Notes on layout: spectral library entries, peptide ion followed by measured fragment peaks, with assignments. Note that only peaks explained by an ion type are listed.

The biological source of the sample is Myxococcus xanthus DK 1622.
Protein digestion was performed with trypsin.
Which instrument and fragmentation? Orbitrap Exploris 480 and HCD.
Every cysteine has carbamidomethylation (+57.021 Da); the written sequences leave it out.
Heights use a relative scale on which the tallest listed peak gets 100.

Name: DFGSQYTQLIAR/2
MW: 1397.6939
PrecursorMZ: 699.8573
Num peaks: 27
255.110 7 internal-GSQ-H2O
263.103 45 b2
273.119 6 internal-GSQ
292.128 3 a3
302.114 5 b3-H2O
320.124 31 b3
359.241 26 y3
379.162 5 a4
389.147 11 b4-H2O
407.157 11 b4
472.325 21 y4
487.775 9 y8-H2O^2+
517.205 6 b5-H2O
531.287 2 y9-H2O^2+
559.800 10 y10-H2O^2+
583.357 3 y5-NH3
600.383 29 y5
690.855 3 precursor-H2O^2+
847.474 5 y7-NH3
864.494 100 y7
975.527 10 y8-NH3
992.554 43 y8
1040.471 3 b9
1079.586 23 y9
1118.594 5 y10-H2O
1119.587 10 y10-NH3
1136.606 61 y10
Certainty: confident, 99%